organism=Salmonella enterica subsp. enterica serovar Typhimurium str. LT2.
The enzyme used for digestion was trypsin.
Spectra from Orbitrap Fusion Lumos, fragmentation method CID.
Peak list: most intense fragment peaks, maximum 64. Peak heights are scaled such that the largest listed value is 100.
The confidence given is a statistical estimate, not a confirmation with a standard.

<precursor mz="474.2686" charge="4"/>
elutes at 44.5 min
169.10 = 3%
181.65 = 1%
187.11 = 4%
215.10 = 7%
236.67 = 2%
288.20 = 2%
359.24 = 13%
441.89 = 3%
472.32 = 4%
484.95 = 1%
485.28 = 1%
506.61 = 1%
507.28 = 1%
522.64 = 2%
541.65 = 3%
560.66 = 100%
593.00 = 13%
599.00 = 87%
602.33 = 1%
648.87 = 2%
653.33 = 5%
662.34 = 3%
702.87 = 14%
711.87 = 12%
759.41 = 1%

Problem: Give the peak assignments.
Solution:
288.20,y2
359.24,y3
472.32,y4
236.67,y4²⁺
648.87,y11²⁺
484.95,y12³⁺
522.64,y13³⁺
541.65,y14³⁺
560.66,y15³⁺
599.00,y16³⁺
215.10,b2
662.34,b12²⁺
441.89,b12³⁺
711.87,b13²⁺
653.33,b12-H2O²⁺
702.87,b13-H2O²⁺
759.41,b14-H2O²⁺
187.11,a2
485.28,y12³⁺ 13C

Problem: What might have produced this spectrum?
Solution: VDGGLRPVREEDVIAIR
Confidence: almost certain

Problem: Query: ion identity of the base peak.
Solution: The ion observed at m/z 560.66 is y15³⁺. It represents the last 15 residues (GGLRPVREEDVIAIR), charge 3+.

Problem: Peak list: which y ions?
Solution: y2, y3, y4, y11, y12, y13, y14, y15 and y16.

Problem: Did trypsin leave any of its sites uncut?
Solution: Missed after R9; count 1.

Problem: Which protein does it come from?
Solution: Propanediol dehydratase large subunit (pduC, P37450, Salmonella typhimurium), residues 396 to 412; the same sequence is also encoded elsewhere (other genes: 7).